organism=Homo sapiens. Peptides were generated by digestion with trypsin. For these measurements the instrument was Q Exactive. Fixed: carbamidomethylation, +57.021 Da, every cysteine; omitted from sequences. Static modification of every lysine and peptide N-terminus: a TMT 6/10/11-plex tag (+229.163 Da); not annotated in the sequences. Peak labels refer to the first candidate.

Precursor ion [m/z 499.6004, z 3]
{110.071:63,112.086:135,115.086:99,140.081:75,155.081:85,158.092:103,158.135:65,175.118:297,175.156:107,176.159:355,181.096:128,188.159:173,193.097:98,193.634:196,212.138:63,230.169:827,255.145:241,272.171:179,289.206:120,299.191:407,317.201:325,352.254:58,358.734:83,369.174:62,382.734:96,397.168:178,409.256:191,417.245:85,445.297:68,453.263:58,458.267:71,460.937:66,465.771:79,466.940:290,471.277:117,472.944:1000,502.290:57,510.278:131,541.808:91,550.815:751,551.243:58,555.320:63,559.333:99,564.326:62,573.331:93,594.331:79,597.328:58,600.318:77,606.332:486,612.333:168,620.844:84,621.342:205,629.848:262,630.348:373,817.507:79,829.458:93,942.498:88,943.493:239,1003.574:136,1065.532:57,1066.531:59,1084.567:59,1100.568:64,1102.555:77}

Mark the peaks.
- y_1 +R, 175.118
- y_2 +P, 272.171
- y_4(2+) +SK, 358.734
- y_5 +T, 817.507
- y_5(2+), 409.256
- y_7 +GE, 1003.574
- y_7(2+), 502.290
- y_8(2+) +P, 550.815
- b_1 +S(+79.97), 397.168
- b_3 +PG, 551.243
- y_1-17, 158.092
- y_2-17, 255.145
- y_8-18(2+), 541.808
- b_3-98, 453.263
- b_7-98(2+), 564.326
- a_1, 369.174
- prec-98(3+), 466.940
- internal PGETSK, 829.458
- immonium R-17, 112.086
- cleaved tag, 230.169

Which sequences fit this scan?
{"S(+79.97)PGETSKPR": "almost certain"}

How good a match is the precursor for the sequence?
The calculated m/z equals 499.6007; accordingly, the error equals -0.5 ppm.

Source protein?
NSFL1 cofactor p47 (NSFL1C, Q9UNZ2), residues 140 to 148.

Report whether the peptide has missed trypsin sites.
No, none.

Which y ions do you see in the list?
y1, y2, y4, y5, y7 and y8.